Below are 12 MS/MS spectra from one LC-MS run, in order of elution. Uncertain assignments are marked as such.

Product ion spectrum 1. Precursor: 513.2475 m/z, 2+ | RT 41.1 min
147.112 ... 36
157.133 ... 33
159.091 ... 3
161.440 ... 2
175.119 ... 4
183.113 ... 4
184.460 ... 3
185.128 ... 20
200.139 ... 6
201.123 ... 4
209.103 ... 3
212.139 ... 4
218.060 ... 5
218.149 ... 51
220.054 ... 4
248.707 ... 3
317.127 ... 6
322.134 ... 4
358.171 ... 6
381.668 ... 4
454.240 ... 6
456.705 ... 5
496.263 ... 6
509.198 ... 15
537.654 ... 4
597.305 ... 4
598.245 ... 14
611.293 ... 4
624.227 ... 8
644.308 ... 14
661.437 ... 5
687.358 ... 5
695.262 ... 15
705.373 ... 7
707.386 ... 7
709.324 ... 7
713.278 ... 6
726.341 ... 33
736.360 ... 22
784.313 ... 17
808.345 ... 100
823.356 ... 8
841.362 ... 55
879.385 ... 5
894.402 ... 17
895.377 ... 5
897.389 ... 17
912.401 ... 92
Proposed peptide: IADGNVTDAK, carrying a sodium ion in place of a proton (+21.982 Da) at an undetermined site (90%)
Matched peaks:
ion	m/z
b8	808.345
y9	912.401
y8	841.362
y2	218.149
y1	147.112
a2	157.133
y7	726.341
b2	185.128
y8-H2O	823.356
y2-H2O	200.139
y9++	456.705
b9	879.385
y9-NH3	895.377
y2-NH3	201.123

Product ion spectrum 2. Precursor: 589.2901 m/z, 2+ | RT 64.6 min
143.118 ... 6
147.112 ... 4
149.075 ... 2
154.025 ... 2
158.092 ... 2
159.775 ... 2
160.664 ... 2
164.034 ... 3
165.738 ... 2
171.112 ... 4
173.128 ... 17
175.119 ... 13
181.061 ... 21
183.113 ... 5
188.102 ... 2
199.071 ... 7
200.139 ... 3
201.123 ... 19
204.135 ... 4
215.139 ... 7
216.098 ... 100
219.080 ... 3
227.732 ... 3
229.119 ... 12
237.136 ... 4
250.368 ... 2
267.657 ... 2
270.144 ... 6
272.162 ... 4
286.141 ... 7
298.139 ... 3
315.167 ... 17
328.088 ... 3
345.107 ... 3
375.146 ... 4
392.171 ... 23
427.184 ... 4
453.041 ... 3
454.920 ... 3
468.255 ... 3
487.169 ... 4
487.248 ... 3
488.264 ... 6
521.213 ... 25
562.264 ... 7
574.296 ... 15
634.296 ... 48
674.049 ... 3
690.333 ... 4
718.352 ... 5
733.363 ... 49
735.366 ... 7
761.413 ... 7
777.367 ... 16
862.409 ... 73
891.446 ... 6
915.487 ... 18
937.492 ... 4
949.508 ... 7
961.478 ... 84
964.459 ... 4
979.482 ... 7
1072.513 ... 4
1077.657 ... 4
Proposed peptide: SQVEVLEGC(cam)R with an M+1 precursor (99%)
Bonds covered: 7 of 9
Matched peaks:
ion	m/z
b2	216.098
y8	961.478
y7	862.409
y6	733.363
y5	634.296
y4	521.213
y3	392.171
int(VE-CO)	201.123
b3	315.167
y1	175.119
int(VE)	229.119
b2-NH3	199.071
b4-NH3	427.184
y9-NH3	1072.513
y3-NH3	375.146
b3-NH3	298.139
a2	188.102
y1-NH3	158.092

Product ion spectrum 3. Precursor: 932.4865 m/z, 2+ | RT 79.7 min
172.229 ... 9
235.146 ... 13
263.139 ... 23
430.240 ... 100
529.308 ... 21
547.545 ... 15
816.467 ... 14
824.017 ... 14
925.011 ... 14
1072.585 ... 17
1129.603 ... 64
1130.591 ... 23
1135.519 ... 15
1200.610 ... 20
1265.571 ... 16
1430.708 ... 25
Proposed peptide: VYVAETAGQGASTVVPSRA with an M+1 precursor (90%)
Bonds covered: 8 of 18
Matched peaks:
ion	m/z
y4	430.240
y12	1129.603
y15	1430.708
b2	263.139
y5	529.308
y13	1200.610
y11	1072.585
y8	816.467
a2	235.146

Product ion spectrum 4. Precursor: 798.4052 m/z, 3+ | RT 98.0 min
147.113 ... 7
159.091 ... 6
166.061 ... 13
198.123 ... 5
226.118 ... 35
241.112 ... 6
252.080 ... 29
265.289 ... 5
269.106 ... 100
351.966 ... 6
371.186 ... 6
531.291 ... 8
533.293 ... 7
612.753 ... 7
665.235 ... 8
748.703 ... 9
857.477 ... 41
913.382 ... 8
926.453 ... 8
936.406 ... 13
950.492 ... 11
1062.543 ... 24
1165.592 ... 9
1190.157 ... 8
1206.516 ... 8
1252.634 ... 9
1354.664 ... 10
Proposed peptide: MHPQYGLVIMNNHPNISDAIK with an M+1 precursor (90%)
Bonds covered: 5 of 20
Matched peaks:
ion	m/z
b2	269.106
y8	857.477
int(PQ)	226.118
y19++	1062.543
b8	926.453
y1	147.113
y5	533.293
a2	241.112
int(PQ-CO)	198.123

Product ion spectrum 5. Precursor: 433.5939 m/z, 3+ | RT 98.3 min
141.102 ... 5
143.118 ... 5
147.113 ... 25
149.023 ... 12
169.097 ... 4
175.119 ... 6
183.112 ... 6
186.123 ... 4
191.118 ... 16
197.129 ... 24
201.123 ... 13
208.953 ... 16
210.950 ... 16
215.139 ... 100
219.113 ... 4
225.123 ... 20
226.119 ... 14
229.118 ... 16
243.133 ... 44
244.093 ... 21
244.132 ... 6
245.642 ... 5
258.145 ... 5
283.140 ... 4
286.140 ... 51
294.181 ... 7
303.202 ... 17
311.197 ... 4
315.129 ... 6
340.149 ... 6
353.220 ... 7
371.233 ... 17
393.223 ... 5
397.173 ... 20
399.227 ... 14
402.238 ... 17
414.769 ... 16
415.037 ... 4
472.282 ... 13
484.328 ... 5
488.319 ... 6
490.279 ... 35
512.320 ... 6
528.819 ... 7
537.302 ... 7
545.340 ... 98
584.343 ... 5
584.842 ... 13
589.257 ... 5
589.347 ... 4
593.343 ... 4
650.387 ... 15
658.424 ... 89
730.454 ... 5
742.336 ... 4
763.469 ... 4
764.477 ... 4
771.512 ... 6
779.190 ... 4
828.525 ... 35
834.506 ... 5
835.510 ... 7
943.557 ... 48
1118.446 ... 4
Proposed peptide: LELDGILGK(cam)GVK (35%); LELDGLLGK(cam)GVK (35%)
Matched peaks under the best match:
ion	m/z
a2	215.139
y5	545.340
y6	658.424
int(LDG)	286.140
y9	943.557
b2	243.133
y8	828.525
b9-NH3++	490.279
y1	147.113
b2-H2O	225.123
y3	303.202
y8++	414.769
int(LD)	229.118
int(LDGI)	399.227
y9++	472.282
int(LD-CO)	201.123
y10++	528.819
y4	488.319
y7	771.512
y11-H2O++	584.343
y11++	593.343

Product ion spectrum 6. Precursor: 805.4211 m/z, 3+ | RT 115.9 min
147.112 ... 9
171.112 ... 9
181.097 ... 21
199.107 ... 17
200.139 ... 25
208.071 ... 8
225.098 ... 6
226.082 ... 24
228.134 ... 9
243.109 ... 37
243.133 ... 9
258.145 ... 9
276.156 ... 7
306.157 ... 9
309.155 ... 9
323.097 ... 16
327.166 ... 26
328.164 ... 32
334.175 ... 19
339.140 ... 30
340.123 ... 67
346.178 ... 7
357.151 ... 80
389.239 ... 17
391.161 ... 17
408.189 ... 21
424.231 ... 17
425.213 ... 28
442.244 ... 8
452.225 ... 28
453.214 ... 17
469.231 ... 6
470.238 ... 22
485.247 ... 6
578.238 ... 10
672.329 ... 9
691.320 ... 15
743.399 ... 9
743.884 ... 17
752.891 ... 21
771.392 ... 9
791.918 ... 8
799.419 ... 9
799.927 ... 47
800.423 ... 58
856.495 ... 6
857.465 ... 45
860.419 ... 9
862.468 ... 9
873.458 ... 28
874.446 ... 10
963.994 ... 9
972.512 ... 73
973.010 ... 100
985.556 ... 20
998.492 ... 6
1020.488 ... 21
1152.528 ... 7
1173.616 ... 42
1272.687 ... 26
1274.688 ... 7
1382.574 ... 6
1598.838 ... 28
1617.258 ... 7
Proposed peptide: QNNIPTFPTQVGMKPEEILEK with an M+1 precursor (99%)
Bonds covered: 12 of 20
Matched peaks:
ion	m/z
y17++ isotope	973.010
b3	357.151
y17++	972.512
b3-NH3	340.123
y14++ isotope	800.423
y14++	799.927
y7	857.465
y10	1173.616
b2	243.109
int(PTF-H2O)	328.164
b3-H2O	339.140
b4-H2O	452.225
y15++	873.458
y14	1598.838
y11	1272.687
int(PTQ)	327.166
int(NI-CO)	200.139
b2-NH3	226.082
b4	470.238
int(PT-H2O)	181.097
y8	985.556
y3	389.239
b4-NH3	453.214
int(PT)	199.107
y17-NH3++	963.994
int(NI)	228.134
int(PT-CO)	171.112
p-NH3+++	799.419
int(EI)	243.133
int(PTQ-H2O)	309.155
y1	147.112
y2-H2O	258.145
a4	442.244
y2	276.156
int(PTF)	346.178
b2-H2O	225.098
int(PEEI)	469.231

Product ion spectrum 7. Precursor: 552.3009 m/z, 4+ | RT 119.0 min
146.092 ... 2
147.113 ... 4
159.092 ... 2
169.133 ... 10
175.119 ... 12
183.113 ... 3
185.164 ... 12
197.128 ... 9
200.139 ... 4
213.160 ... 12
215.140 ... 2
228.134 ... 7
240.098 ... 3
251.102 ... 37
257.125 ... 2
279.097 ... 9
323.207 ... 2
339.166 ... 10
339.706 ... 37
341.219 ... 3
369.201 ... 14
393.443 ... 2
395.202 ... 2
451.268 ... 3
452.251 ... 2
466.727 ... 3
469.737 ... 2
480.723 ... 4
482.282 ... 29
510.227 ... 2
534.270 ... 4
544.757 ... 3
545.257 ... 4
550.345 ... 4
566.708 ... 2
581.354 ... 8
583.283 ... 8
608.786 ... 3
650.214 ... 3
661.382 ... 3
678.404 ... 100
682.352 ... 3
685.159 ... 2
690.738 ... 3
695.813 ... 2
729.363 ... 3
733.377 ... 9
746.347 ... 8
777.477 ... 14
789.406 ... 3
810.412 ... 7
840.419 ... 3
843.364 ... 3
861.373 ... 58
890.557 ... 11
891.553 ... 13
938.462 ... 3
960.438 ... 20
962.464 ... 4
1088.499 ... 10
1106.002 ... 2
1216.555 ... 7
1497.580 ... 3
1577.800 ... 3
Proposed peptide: DYVRPDDVQQVLVPVLGHR with an M+1 precursor (99%)
Bonds covered: 14 of 18
Matched peaks:
ion	m/z
y6	678.404
b7	861.373
a2	251.102
y6++	339.706
y4	482.282
b8	960.438
y3	369.201
y7	777.477
y8 isotope	891.553
int(VL)	213.160
int(VL-CO)	185.164
y1	175.119
y8	890.557
int(VP-CO)	169.133
b9	1088.499
int(VP)	197.128
b2	279.097
b6	746.347
y5	581.354
b10	1216.555
int(VQ)	228.134
int(VQ-CO)	200.139
b8++	480.723
b9++ isotope	545.257
b4	534.270
b7-H2O	843.364
b10++	608.786
b9++	544.757
y6-NH3	661.382
int(QVL)	341.219
int(QQ)	257.125

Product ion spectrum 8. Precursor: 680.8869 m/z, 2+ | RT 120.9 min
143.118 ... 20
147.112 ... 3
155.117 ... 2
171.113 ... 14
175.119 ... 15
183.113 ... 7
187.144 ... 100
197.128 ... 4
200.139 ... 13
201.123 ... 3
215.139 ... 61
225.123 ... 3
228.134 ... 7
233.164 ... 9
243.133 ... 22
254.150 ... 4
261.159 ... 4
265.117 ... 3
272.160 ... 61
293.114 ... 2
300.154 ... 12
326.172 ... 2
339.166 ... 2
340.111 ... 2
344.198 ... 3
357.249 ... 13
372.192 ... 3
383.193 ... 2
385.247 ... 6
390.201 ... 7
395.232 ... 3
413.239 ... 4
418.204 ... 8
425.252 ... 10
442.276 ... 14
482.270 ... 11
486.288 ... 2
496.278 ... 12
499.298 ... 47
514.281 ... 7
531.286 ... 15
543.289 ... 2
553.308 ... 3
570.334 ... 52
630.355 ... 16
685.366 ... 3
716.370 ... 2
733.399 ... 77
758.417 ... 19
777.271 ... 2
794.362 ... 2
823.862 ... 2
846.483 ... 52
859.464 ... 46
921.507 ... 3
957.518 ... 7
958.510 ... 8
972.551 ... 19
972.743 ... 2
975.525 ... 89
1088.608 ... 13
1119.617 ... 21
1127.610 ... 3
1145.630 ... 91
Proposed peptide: TLGIELYAGPGLR with an M+1 precursor (99%)
Bonds covered: 9 of 12
Matched peaks:
ion	m/z
a2	187.144
y11	1145.630
y9	975.525
y7	733.399
b3	272.160
b2	215.139
y8	846.483
y6	570.334
y5	499.298
int(IE)	243.133
int(LG-CO)	143.118
y1	175.119
int(LG)	171.113
y4	442.276
a4	357.249
y10	1088.608
int(GIE)	300.154
b5-H2O	496.278
y5-NH3	482.270
y4-NH3	425.252
y9-H2O	957.518
b4	385.247
int(LGIE)	413.239
b3-H2O	254.150
b2-H2O	197.128
y11-H2O	1127.610
int(IE-H2O)	225.123
y6-NH3	553.308
y7-NH3	716.370

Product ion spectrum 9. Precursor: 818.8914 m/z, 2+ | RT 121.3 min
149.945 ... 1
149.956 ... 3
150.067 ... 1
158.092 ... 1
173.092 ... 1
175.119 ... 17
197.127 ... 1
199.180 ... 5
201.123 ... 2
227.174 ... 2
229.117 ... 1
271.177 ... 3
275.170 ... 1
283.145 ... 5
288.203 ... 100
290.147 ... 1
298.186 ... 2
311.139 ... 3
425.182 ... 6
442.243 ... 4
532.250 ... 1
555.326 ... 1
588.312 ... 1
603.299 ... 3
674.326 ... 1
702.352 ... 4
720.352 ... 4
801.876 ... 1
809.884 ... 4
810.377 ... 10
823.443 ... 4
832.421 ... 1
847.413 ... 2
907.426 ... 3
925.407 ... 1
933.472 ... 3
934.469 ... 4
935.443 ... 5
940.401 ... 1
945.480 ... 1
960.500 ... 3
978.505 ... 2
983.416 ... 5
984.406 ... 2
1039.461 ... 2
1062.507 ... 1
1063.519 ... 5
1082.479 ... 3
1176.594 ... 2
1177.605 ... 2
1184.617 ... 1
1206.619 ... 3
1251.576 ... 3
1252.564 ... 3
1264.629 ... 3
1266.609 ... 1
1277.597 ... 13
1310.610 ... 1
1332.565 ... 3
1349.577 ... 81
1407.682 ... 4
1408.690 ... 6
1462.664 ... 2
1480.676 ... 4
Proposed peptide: FYNLVFENQGDLR and a sodium ion in place of a proton (+21.982 Da), position not fixed by the fragments (90%)
Matched peaks:
ion	m/z
y2	288.203
b11	1349.577
y1	175.119
p-NH3++	810.377
b3	425.182
y8-NH3	983.416
a2	283.145
p-H2O++	809.884
y4-H2O	442.243
y6	702.352
y2-NH3	271.177
b2	311.139
y9-NH3	1082.479
b12	1462.664
int(DL-CO)	201.123
y1-NH3	158.092
y5	588.312
int(DL)	229.117

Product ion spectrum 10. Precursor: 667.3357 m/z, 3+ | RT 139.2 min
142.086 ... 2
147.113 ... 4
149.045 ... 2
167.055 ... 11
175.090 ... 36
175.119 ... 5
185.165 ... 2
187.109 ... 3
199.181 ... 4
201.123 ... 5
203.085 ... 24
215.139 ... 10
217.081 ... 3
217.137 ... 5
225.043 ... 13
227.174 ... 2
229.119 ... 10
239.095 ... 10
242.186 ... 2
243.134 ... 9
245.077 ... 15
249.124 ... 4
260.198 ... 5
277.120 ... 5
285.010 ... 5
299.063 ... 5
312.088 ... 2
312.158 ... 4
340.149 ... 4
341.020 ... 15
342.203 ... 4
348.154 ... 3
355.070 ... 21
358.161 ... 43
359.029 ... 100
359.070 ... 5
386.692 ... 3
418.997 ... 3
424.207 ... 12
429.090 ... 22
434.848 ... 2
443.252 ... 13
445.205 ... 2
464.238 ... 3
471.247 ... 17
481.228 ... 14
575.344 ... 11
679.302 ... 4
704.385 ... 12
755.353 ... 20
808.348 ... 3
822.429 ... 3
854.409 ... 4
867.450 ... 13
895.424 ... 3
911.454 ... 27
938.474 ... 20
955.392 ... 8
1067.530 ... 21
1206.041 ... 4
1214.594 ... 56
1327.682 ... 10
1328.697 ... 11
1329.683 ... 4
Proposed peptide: AMIEDLIFEAYEK(cm)ELK (75%)
Matched peaks:
ion	m/z
y9	1214.594
int(IED)	358.161
a2	175.090
b2	203.085
y8	1067.530
y7	938.474
int(IEDL)	471.247
y6	867.450
y5	704.385
y4	575.344
y10	1327.682
y2	260.198
int(IED-H2O)	340.149
y1	147.113
int(DLI)	342.203
int(FEA)	348.154
y2-H2O	242.186

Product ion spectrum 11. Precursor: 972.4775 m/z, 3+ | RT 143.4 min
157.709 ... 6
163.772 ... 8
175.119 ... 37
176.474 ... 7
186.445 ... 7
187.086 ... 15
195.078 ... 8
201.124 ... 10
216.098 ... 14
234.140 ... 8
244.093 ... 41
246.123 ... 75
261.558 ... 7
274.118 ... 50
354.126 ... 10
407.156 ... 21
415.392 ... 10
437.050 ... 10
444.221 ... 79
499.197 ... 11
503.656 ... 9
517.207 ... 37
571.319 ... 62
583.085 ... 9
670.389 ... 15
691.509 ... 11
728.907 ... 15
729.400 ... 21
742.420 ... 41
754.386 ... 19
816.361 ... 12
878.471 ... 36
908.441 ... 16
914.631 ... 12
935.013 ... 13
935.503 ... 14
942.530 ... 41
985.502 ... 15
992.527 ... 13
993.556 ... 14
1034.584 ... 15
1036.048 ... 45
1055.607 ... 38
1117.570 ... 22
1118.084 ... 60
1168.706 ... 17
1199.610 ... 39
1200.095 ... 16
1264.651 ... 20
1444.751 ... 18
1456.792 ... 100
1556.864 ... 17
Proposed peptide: SWNEYYSDIEAVGC(cam)ALLSLGIKPGDR with an M+2 precursor (99%)
Bonds covered: 14 of 25
Matched peaks:
ion	m/z
y14	1456.792
y4	444.221
a2	246.123
b2	274.118
y20++	1036.048
int(NE)	244.093
y7	742.420
y9	942.530
y10	1055.607
b4	517.207
y1	175.119
y17++	878.471
y21++	1117.570
int(NEY)	407.156
y11	1168.706
y14++	728.907
int(NE-CO)	216.098
y18++	935.013
y19++	992.527
b4-H2O	499.197
int(LS)	201.124

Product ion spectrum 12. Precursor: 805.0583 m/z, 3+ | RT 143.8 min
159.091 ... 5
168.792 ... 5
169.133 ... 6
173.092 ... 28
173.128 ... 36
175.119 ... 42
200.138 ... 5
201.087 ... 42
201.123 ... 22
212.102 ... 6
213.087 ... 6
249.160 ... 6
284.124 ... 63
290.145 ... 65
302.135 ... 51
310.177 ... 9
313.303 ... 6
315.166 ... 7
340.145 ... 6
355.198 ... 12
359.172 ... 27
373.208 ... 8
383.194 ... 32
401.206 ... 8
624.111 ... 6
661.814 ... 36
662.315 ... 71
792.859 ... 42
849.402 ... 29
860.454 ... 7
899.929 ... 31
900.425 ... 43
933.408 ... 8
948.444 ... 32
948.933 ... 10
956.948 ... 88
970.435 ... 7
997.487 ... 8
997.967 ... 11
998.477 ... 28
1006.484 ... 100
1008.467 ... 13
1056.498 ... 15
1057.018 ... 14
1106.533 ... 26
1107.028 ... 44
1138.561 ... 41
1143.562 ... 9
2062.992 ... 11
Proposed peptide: AETVVNTIFDSMVEALMRDDR with an M+1 precursor (99%)
Bonds covered: 10 of 20
Matched peaks:
ion	m/z
y17++	1006.484
y16++	956.948
y11++ isotope	662.315
y2	290.145
b3-H2O	284.124
b3	302.135
y19++ isotope	1107.028
y15++ isotope	900.425
y13++	792.859
b2	201.087
y1	175.119
int(TV-CO)	173.128
y11++	661.814
b4-H2O	383.194
y15++	899.929
y14++	849.402
a2	173.092
y17-NH3++ isotope	998.477
y19++	1106.533
int(TV)	201.123
y17-NH3++	997.967
a4	373.208
b4	401.206
int(VNT)	315.166

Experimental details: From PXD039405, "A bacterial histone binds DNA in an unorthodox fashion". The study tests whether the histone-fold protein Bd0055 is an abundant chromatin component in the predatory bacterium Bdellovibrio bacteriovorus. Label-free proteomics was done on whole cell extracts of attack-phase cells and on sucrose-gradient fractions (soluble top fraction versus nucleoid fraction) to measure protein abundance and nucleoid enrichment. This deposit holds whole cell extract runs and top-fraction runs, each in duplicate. The sample: organism: Bdellovibrio bacteriovorus; material: cells; extract: whole cell extract; method: Q Exactive, HCD, 120 min gradient. enzyme=trypsin. Fragmented using HCD.